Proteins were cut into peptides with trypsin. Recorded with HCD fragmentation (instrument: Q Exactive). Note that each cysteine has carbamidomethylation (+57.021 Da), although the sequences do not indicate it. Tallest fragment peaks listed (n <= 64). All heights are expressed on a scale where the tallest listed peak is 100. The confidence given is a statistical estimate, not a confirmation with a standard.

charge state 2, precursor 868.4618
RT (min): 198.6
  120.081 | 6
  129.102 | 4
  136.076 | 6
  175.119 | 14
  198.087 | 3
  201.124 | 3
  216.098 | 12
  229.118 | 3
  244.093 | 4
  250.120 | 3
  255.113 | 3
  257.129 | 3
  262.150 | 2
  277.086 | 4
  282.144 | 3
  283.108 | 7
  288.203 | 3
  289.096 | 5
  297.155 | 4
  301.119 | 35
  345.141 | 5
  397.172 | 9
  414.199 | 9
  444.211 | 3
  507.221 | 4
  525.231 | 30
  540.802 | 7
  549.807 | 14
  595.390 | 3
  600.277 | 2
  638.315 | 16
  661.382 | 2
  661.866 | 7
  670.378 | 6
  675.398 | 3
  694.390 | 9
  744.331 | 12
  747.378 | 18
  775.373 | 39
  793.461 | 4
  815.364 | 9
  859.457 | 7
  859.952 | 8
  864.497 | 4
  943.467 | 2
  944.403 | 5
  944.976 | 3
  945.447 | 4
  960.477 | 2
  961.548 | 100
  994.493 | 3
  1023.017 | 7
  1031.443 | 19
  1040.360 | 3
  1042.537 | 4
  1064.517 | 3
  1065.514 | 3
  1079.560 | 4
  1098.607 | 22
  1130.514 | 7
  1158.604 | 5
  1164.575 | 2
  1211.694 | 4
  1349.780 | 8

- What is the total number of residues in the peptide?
  It contains 16 residues.

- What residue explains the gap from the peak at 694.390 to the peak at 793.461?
  The residue mass of valine (V) is 99.068, which matches the gap of 99.071.

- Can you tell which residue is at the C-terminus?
  R, that is, arginine.

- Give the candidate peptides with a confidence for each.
  1. (pyro)-QGLDQLHPAVTAFLSR (confidence 0.99)

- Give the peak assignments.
  120.081 immonium F | 175.119 y1 | 201.124 internal VT | 216.098 internal DQ-CO | 229.118 internal LD | 244.093 internal DQ | 262.150 y2 | 282.144 b3 | 397.172 b4 | 414.199 internal GLDQ | 507.221 b5-H2O | 525.231 b5 | 540.802 y10-H2O++ | 549.807 y10++ | 638.315 b6 | 661.866 y12-NH3++ | 670.378 y12++ | 694.390 y6 | 747.378 a7 | 775.373 b7 | 793.461 y7 | 859.457 p-H2O++ | 859.952 p-NH3++ | 864.497 y8 | 943.467 b9 | 961.548 y9 | 1042.537 b10 | 1098.607 y10 | 1211.694 y11

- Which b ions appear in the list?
  b3, b4, b5, b6, b7, b9 and b10.

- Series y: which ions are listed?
  y1, y2, y6, y7, y8, y9, y10, y11 and y12.